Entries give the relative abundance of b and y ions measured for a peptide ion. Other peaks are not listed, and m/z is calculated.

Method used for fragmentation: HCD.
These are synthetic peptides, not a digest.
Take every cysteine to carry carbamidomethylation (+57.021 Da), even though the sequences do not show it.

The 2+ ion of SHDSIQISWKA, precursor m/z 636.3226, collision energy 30
218.150	50	y2
225.098	100	b2
340.125	24	b3
404.229	13	y3
427.157	16	b4
491.261	27	y4
540.241	18	b5
592.807	28	y10^2
604.345	20	y5
668.300	32	b6
732.404	9	y6
781.384	27	b7
868.416	24	b8
932.520	17	y8
1047.547	47	y9
1054.495	13	b9

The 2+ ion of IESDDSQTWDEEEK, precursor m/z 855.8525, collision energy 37
147.113	23	y1
243.134	100	b2
276.155	33	y2
330.166	11	b3
405.198	23	y3
534.241	50	y4
649.268	83	y5
835.347	68	y6
936.395	64	y7
1064.453	7	y8
1151.485	24	y9
1266.512	15	y10
1381.539	10	y11
1468.571	22	y12
1597.614	6	y13

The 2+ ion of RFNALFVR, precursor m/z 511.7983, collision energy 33
175.119	100	y1
245.132	4	b4^2
274.187	7	y2
418.220	4	b3
421.256	5	y3
489.257	18	b4
534.340	6	y4
602.341	42	b5
605.377	11	y5
719.420	28	y6
749.409	67	b6
848.478	33	b7
866.488	48	y7

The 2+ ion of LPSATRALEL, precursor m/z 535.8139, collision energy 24
132.102	4	y1
211.144	10	b2
261.145	3	y2
298.176	2	b3
349.203	1	b7^2
369.213	1	b4
405.745	3	b8^2
430.745	2	y8^2
470.261	26	b5
479.272	100	y9^2
601.367	2	y5
626.362	1	b6
697.399	3	b7
702.414	6	y6
773.452	7	y7
810.483	8	b8
860.484	35	y8
939.526	6	b9
957.536	12	y9